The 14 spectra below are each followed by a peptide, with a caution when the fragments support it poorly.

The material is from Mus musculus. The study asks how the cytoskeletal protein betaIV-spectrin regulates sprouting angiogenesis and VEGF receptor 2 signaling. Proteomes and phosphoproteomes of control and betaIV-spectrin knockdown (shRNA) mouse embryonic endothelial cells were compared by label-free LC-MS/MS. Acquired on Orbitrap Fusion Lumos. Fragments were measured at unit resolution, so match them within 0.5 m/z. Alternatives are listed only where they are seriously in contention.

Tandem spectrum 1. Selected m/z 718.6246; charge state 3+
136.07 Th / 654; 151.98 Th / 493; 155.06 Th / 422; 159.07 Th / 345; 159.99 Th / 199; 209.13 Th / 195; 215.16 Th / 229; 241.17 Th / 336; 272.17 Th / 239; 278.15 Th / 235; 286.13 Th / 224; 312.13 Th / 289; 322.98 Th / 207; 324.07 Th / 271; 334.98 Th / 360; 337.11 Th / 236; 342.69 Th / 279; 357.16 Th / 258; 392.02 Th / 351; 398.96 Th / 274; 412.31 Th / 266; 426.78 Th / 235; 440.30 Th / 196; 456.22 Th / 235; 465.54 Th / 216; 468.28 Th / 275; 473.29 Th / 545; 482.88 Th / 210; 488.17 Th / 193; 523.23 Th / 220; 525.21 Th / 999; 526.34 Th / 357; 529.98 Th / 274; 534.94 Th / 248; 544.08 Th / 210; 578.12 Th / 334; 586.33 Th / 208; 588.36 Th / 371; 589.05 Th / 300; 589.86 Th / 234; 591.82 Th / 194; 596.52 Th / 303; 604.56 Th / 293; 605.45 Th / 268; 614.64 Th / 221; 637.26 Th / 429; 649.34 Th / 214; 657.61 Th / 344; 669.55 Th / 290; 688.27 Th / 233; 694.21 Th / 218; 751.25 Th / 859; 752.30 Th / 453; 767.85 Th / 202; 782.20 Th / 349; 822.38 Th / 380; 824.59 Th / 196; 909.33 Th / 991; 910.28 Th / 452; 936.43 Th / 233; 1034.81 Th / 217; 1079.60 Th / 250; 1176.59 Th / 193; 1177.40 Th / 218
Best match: SAT[Phospho]S[Phospho]GDIWPGLSAYDNSPR
Match confidence: fair, 70%
Runners-up: S[Phospho]ATS[Phospho]GDIWPGLSAYDNSPR [speculative, 20%]; S[Phospho]AT[Phospho]SGDIWPGLSAYDNSPR [speculative, 10%]
Protein: Bcl-2-associated transcription factor 1 (Bclaf1, Q8K019)
Species: Mus musculus
Peak annotations (best match): imm(Y) 136.07; y2 272.17; a3 312.13; y4-17 456.22; y4 473.29; y5 588.36; y11^2 589.05; b7-98 694.21; y6 751.25; y6+i 752.30; y7 822.38; y15^2 824.59; y8 909.33; y8+i 910.28; y10 1079.60; y11 1176.59

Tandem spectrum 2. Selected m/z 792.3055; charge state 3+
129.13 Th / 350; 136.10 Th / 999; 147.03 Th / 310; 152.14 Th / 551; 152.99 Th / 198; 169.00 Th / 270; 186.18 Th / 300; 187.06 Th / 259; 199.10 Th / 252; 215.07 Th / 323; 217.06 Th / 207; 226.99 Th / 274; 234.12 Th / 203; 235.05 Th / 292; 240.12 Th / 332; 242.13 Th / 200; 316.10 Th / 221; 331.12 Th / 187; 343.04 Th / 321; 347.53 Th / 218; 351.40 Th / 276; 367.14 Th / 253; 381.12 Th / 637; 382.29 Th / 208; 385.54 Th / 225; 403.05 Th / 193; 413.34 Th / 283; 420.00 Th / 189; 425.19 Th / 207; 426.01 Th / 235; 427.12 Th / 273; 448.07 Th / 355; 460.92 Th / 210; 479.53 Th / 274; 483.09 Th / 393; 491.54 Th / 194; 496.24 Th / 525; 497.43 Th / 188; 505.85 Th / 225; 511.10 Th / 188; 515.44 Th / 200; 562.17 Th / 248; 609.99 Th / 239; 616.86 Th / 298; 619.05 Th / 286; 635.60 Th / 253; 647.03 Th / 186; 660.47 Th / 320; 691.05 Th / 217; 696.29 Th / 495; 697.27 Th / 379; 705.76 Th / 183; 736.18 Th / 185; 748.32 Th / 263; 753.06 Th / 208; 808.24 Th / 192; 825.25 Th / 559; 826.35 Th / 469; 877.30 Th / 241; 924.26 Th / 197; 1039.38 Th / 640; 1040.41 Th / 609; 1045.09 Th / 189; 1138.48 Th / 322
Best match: unknown

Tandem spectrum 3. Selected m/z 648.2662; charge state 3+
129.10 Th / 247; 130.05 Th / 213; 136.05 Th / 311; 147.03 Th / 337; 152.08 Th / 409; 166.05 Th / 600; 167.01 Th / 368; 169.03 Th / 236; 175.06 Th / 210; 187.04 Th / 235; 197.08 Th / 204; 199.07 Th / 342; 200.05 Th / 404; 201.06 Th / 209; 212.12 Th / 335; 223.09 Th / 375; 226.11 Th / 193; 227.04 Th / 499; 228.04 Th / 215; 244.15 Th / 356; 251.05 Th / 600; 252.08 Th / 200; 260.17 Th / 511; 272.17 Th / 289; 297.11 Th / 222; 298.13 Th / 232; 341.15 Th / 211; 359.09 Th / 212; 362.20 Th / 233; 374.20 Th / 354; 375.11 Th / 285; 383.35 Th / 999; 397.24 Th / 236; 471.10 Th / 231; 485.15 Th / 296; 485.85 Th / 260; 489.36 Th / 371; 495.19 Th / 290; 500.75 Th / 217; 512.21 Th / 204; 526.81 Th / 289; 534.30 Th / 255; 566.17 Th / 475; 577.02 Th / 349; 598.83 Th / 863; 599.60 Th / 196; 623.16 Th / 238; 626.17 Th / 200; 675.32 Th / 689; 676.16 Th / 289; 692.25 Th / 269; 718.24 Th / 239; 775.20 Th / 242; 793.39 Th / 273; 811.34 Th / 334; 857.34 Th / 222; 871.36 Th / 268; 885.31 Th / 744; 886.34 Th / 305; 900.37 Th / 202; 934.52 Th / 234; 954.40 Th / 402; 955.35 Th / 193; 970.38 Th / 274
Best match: HLEDAGS[Phospho]TPS[Phospho]IGENDLK
Match confidence: tentative, 60%
Runners-up: HLEDAGST[Phospho]PS[Phospho]IGENDLK [speculative, 35%]
Protein: Rapamycin-insensitive companion of mTOR (Rictor, Q6QI06)
Species: Mus musculus
Peak annotations (best match): y1-18 129.10; y1 147.03; a2 223.09; b2 251.05; y2 260.17; b3-18 362.20; b8-98^2 397.24; b9-18^2 485.85; y4 489.36; b4 495.19; y9^2 526.81; b5 566.17; y10^2 577.02; b6 623.16; y6 675.32; y6+i 676.16; b7-98 692.25; b15-98^2 or b8-98 793.39; y8-98 857.34

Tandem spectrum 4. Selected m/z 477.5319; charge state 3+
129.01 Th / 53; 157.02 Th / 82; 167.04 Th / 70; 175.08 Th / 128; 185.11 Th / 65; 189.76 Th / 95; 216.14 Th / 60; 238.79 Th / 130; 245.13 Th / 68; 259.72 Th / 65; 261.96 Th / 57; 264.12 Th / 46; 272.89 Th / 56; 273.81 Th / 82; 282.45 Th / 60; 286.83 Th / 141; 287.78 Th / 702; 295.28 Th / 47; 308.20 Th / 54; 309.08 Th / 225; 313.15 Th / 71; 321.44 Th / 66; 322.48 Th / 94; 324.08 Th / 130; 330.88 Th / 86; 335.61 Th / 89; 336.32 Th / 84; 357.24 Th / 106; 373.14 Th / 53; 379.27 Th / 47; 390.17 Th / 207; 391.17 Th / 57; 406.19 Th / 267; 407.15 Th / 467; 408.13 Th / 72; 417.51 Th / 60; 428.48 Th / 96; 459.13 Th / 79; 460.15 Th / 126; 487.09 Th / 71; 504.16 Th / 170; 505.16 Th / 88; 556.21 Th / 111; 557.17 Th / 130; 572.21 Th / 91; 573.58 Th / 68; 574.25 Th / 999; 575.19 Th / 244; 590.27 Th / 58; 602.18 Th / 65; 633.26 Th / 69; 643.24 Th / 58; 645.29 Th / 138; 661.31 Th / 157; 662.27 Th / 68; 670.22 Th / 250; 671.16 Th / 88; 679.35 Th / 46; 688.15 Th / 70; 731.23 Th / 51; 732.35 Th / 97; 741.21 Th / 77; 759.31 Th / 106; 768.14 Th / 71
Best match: S[Phospho]RT[Phospho]PPSAPSQSR
Match confidence: firm, 99%
PTMs: phosphorylation on S1 and phosphorylation on T3
Calculated monoisotopic mass: 1429.5752 Da
Protein: Serine/arginine repetitive matrix protein 2 (Srrm2, Q8BTI8)
Species: Mus musculus
Peak annotations: y1 175.08; y2-17 245.13; y5^2 287.78; b2 324.08; y3-17 373.14; y3 390.17; y3+i 391.17; y8-18^2 406.19; b3-98 407.15; b3-98+i 408.13; y4-17 460.15; b3-18 487.09; b4-98 504.16; y5-18 556.21; y5 574.25; y5+i 575.19; b4 602.18; y6 645.29; b6-98 688.15; y7 732.35; b7-98 759.31

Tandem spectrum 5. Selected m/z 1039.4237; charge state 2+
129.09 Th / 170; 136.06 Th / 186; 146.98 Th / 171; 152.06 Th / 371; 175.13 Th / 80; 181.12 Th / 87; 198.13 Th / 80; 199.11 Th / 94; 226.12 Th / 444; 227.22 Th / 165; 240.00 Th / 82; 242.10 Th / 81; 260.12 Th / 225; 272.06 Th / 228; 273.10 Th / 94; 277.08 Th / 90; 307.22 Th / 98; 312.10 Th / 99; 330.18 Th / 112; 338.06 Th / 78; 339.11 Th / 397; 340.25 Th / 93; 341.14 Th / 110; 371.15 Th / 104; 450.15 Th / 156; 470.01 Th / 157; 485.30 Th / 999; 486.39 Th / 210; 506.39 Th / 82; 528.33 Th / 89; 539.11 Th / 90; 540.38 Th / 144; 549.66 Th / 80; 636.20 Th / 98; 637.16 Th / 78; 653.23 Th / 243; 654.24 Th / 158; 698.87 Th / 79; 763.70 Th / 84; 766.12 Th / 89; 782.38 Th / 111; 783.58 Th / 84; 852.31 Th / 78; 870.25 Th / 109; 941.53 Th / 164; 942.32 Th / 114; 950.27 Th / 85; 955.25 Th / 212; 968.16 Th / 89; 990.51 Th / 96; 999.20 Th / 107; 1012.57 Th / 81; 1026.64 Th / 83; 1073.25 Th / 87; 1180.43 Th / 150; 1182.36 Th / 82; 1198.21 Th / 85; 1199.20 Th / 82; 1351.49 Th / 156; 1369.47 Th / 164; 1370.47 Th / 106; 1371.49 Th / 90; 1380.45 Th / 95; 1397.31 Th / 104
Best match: RDS[Phospho]ES[Phospho]ESDETPTVPQLK
Match confidence: fair, 75%
Runners-up: RDS[Phospho]ESES[Phospho]DETPTVPQLK [speculative, 20%]
Protein: H/ACA ribonucleoprotein complex subunit DKC1 (Dkc1, Q9ESX5)
Species: Mus musculus
Peak annotations (best match): a1 129.09; y1 146.98; y2-18 242.10; y2 260.12; b2 272.06; b3-98 341.14; y3-17 371.15; y4 485.30; y4+i 486.39; b5-98 637.16; b12-98^2 698.87; b6-98 766.12; y7 782.38; b8-98 968.16; precursor-98^2 990.51; y9 1012.57

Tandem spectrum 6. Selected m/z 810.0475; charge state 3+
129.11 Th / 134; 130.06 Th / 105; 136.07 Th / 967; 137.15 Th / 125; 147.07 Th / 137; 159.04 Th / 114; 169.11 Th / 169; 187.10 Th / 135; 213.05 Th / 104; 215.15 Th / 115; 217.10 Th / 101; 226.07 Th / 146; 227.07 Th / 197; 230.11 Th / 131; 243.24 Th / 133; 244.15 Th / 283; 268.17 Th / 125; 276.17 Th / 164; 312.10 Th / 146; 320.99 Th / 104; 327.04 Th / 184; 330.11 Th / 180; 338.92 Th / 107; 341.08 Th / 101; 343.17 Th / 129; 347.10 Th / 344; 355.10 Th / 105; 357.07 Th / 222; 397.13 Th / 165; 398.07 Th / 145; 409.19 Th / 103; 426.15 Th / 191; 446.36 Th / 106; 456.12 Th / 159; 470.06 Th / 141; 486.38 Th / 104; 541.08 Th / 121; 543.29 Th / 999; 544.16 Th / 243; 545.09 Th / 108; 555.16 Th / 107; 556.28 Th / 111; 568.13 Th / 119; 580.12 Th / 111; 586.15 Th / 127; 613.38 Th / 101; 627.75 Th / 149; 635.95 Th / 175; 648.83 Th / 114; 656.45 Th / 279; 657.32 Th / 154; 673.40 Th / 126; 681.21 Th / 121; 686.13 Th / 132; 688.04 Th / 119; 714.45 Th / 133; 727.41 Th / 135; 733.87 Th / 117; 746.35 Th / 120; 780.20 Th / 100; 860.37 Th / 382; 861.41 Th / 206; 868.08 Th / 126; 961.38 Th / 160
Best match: VDQNELVSASES[Phospho]QTGFLPVAEK
Match confidence: tentative, 50%
Runners-up: VDQNELVSAS[Phospho]ESQTGFLPVAEK [speculative, 35%]; VDQNELVS[Phospho]ASESQTGFLPVAEK [speculative, 15%]
Protein: High affinity cationic amino acid transporter 1 (Slc7a1, Q09143)
Species: Mus musculus
Peak annotations (best match): y1 147.07; a2 187.10; b2 215.15; y2 276.17; y3-17 330.11; b3 343.17; y3 347.10; y4 446.36; y5 543.29; y5+i 544.16; b5-18 568.13; b5 586.15; y6 656.45; y6+i 657.32; b6-18 681.21; y8 860.37; y8+i 861.41; y9 961.38

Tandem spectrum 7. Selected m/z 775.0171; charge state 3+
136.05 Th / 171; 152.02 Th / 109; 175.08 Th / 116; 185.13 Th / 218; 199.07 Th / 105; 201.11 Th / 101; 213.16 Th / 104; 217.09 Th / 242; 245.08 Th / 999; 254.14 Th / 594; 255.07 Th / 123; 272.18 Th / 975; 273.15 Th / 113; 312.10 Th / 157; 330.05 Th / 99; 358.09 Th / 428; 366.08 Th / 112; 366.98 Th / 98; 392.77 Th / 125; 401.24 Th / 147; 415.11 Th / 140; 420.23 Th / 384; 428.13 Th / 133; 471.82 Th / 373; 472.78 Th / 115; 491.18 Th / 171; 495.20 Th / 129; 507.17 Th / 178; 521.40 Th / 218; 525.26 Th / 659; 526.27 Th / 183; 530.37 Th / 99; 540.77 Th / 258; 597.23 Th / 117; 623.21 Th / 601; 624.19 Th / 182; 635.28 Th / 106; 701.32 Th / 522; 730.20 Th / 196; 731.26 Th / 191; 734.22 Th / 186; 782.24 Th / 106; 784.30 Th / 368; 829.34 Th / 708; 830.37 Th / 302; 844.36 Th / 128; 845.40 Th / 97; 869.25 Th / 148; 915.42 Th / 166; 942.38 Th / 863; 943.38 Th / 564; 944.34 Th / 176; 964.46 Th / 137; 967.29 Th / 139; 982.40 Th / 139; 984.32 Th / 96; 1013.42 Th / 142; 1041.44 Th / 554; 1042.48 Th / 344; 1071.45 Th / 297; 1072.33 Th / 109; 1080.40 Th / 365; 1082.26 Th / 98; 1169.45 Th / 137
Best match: RPPS[Phospho]PDVIVLSDSEQPSS[Phospho]PR
Match confidence: fair, 65%
Runners-up: RPPS[Phospho]PDVIVLSDSEQPS[Phospho]SPR [speculative, 30%]
Protein: Transcriptional repressor p66 alpha (Gatad2a, Q8CHY6)
Species: Mus musculus
Peak annotations (best match): y1 175.08; b2 254.14; y2 272.18; y5^2 312.10; b7-98^2 or b6^2 366.08; b7^2 415.11; b4-98 420.23; y4-98 428.13; b8^2 471.82; b9^2 521.40; y5-98 525.26; b5-18 597.23; y5 623.21; y5+i 624.19; b6 730.20; y6-17 734.22; y7-98 782.24; b7 829.34; b7+i 830.37; b8-98 844.36; b8 942.38; b8+i 943.38; y8 967.29; y9-98 984.32; b9 1041.44; b9+i 1042.48; y10-98 1071.45; y10-98+i 1072.33; y9 1082.26; y10 1169.45

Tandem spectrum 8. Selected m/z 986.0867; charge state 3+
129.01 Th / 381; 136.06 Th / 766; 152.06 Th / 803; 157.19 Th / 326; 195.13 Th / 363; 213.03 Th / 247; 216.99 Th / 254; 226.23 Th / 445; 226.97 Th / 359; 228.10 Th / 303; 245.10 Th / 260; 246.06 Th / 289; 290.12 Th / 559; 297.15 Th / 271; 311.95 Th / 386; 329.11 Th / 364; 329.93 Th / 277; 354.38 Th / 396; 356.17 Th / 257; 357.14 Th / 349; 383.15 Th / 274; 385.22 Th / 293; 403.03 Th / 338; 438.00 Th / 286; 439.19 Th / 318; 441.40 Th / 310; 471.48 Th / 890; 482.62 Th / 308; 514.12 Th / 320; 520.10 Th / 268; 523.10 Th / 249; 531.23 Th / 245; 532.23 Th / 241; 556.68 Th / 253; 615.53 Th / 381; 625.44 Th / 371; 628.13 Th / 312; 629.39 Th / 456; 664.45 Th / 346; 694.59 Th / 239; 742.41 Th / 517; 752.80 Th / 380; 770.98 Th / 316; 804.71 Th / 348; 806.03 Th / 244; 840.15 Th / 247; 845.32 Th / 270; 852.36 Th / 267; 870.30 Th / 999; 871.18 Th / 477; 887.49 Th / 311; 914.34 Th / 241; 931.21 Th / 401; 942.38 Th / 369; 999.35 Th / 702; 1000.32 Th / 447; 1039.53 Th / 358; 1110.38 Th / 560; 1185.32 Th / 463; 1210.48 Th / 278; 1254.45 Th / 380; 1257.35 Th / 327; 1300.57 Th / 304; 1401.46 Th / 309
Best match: RPKPEEDEEFAEFS[Phospho]GEEGANPAMGPR
Match confidence: firm, 99%
PTMs: phosphorylation on S14
Calculated monoisotopic mass: 2955.2382 Da
Protein: Lysine-specific demethylase 4C (Kdm4c, Q8VCD7)
Species: Mus musculus
Peak annotations: a1 129.01; y3 329.11; y5 531.23; y6 628.13; b10^2 629.39; y7 742.41; b7 852.36; y9 870.30; y9+i 871.18; y10 999.35; y10+i 1000.32; b9 or y20^2 1110.38; y12 1185.32; b10 1257.35

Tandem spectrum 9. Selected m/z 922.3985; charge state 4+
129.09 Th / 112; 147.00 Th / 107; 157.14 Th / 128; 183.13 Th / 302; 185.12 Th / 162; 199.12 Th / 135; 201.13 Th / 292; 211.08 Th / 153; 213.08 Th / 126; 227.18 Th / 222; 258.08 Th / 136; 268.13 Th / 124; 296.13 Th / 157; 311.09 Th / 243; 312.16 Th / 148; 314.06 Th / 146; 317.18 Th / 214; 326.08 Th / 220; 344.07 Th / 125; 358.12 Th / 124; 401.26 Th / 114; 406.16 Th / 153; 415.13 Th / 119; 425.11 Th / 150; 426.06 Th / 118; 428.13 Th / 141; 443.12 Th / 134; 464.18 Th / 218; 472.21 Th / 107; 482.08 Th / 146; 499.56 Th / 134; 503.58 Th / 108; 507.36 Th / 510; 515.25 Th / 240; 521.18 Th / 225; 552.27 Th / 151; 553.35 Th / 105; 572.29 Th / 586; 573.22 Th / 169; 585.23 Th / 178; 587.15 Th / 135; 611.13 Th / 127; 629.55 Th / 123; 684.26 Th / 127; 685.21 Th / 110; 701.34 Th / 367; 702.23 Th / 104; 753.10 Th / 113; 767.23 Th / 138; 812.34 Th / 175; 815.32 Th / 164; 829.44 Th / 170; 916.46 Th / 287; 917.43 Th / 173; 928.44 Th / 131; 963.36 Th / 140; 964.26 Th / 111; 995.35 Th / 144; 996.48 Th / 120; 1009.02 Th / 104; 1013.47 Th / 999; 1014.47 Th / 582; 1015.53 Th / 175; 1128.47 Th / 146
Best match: unknown

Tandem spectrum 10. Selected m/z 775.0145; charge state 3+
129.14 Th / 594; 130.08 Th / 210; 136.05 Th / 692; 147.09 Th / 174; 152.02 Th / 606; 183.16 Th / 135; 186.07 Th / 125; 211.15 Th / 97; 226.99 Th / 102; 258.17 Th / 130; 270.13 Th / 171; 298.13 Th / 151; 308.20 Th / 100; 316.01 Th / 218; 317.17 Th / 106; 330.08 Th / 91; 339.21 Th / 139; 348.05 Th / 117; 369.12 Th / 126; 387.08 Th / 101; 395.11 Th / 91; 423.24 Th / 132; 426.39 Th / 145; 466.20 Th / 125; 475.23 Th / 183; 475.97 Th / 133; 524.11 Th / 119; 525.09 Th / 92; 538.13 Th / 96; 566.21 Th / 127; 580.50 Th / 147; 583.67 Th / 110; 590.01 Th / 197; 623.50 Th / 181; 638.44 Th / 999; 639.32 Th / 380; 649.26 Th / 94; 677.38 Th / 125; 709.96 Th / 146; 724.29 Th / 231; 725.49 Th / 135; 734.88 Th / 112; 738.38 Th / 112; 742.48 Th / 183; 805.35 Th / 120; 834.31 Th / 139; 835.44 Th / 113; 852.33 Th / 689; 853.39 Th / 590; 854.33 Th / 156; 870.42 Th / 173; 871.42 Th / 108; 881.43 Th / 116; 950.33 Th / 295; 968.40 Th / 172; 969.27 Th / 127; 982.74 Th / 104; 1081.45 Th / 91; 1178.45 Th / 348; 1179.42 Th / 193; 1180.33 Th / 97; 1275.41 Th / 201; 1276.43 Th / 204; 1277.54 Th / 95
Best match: RLS[Phospho]SAS[Phospho]TGKPPLSVEDDFEK
Match confidence: speculative, 25%
Runners-up: RLS[Phospho]SAST[Phospho]GKPPLSVEDDFEK [speculative, 25%]; RLSS[Phospho]AS[Phospho]TGKPPLSVEDDFEK [speculative, 20%]; RLSS[Phospho]AST[Phospho]GKPPLSVEDDFEK [speculative, 15%]
Protein: Zinc finger CCCH domain-containing protein 11A (Zc3h11a, Q6NZF1)
Species: Mus musculus
Peak annotations (best match): a1 or y1-18 129.14; b2^2 136.05; y1 147.09; b2 270.13; b5^2 298.13; b3-98 339.21; y3 423.24; b4 or b10-98^2 524.11; y4 538.13; y10^2 590.01; y11^2 638.44; precursor-98^3 742.48; y7 881.43; y8-18 or b9-98 950.33; y8 968.40; y8+i 969.27; y9 1081.45; y10 1178.45; y10+i 1179.42

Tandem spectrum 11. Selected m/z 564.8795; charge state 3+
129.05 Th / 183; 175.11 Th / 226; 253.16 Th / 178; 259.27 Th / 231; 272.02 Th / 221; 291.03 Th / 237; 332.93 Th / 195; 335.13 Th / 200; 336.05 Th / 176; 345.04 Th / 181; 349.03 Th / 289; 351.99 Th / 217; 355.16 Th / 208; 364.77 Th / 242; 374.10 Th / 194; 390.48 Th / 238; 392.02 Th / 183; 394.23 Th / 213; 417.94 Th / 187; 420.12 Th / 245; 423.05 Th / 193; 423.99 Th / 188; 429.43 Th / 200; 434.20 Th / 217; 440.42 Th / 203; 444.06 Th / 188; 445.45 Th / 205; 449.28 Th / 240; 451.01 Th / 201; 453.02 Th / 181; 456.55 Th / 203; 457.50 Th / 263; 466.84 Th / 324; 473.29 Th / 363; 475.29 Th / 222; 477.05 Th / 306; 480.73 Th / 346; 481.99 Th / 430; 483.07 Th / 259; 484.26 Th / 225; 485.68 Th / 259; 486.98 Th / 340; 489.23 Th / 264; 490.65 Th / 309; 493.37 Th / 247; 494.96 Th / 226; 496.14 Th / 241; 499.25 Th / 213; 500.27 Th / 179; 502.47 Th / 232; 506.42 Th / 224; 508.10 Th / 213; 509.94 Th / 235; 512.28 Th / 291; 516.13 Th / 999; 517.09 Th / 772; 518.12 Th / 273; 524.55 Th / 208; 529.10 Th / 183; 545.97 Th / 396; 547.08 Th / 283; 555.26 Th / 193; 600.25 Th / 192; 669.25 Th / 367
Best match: HDTSAS[Phospho]TQST[Phospho]PASSR
Match confidence: speculative, 35%
Runners-up: HDTSAS[Phospho]TQS[Phospho]TPASSR [speculative, 15%]; HDTSAST[Phospho]QST[Phospho]PASSR [speculative, 15%]; HDTSASTQS[Phospho]T[Phospho]PASSR [speculative, 10%]
Peak annotations (best match): y1 175.11; y3 349.03; y4 420.12; b4-18 423.05; b9-98^2 449.28; y6-98 600.25

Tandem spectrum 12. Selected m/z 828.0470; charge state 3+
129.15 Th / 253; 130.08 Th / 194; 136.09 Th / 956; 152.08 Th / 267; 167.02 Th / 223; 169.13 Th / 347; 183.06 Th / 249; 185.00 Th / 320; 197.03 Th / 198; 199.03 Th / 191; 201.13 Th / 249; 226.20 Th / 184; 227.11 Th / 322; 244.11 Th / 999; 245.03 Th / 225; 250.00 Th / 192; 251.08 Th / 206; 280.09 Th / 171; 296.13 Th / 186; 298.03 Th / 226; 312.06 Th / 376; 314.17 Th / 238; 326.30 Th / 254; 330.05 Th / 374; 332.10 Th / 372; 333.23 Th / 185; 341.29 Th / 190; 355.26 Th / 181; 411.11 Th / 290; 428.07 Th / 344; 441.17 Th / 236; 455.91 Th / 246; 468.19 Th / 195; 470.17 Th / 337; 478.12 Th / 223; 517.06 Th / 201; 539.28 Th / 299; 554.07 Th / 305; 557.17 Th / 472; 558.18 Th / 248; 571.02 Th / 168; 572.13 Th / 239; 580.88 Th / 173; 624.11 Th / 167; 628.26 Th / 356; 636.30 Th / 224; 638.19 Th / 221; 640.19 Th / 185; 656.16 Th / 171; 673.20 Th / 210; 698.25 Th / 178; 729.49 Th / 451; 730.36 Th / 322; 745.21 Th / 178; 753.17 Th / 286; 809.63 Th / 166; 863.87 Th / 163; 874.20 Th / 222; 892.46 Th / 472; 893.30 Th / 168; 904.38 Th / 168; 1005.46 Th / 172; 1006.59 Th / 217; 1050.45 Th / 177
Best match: unassigned

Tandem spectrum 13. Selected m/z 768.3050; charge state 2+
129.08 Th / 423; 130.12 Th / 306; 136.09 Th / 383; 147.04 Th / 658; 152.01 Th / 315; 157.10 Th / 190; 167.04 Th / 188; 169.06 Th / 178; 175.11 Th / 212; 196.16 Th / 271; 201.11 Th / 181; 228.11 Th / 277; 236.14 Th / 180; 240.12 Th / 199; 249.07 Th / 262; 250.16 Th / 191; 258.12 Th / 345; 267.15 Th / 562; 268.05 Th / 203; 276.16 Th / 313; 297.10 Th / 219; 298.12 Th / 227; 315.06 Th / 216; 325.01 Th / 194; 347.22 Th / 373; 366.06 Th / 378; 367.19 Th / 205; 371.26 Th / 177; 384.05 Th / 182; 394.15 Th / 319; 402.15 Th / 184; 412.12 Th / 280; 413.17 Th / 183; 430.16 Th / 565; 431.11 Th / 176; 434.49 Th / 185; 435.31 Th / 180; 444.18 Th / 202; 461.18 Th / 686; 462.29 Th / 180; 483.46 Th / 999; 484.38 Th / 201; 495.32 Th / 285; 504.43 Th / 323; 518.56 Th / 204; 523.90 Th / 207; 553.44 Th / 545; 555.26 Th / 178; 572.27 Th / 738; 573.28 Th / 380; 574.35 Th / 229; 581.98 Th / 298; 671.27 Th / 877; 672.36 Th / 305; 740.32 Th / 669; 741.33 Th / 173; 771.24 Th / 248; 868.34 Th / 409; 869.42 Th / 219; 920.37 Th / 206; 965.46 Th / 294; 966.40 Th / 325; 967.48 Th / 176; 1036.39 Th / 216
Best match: SSTGS[Phospho]PTS[Phospho]PINAEK
Match confidence: good, 90%
Runners-up: SSTGS[Phospho]PT[Phospho]SPINAEK [speculative, 5%]
PTMs: phosphorylation on S5 and phosphorylation on S8
Calculated monoisotopic mass: 1534.5953 Da
Protein: Myosin light chain kinase, smooth muscle (Mylk, Q6PDN3)
Species: Mus musculus
Peak annotations (best match): y1-18 129.08; y1 or a2 147.04; b2-18 157.10; b2 175.11; b3-18 258.12; y2 or b3 276.16; b4-18 315.06; y3 347.22; b5-98 402.15; y4-17 444.18; y4 461.18; y4+i 462.29; y10-98^2 553.44; y6 671.27; y6+i 672.36; y7-98 740.32; y7-98+i 741.33; y9 1036.39

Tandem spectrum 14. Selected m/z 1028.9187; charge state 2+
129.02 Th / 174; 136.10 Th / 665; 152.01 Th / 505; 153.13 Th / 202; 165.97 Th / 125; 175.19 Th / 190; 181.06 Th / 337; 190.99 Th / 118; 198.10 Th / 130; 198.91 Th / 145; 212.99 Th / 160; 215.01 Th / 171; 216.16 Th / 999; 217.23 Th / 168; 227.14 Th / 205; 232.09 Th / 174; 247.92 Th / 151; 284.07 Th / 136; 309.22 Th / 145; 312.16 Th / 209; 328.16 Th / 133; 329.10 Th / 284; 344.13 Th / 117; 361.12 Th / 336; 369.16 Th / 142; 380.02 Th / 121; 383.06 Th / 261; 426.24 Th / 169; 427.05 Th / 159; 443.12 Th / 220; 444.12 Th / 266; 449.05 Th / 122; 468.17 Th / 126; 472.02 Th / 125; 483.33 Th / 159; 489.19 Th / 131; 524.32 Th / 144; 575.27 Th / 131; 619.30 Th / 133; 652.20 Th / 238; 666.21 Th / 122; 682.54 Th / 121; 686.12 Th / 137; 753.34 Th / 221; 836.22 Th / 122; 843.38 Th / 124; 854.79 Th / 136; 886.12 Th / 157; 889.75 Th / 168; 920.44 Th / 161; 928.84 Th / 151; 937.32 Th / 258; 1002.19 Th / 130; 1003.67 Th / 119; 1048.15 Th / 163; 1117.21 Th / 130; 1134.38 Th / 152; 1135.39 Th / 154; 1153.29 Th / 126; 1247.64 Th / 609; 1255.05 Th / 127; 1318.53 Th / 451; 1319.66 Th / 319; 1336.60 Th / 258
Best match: SQIDVALS[Phospho]QDS[Phospho]TYQGER
Match confidence: good, 95%
PTMs: phosphorylation on S8 and phosphorylation on S11
Calculated monoisotopic mass: 2055.8188 Da
Protein: Regulator of nonsense transcripts 1 (Upf1, Q9EPU0)
Species: Mus musculus
Peak annotations: imm(Y) 136.10; y1 175.19; b2-18 198.10; b2 216.16; b3-17 312.16; b3 329.10; y3-17 344.13; y3 361.12; b4-18 426.24; b4 444.12; y4 489.19; y5 652.20; y6 753.34; y7 920.44; y8-98 937.32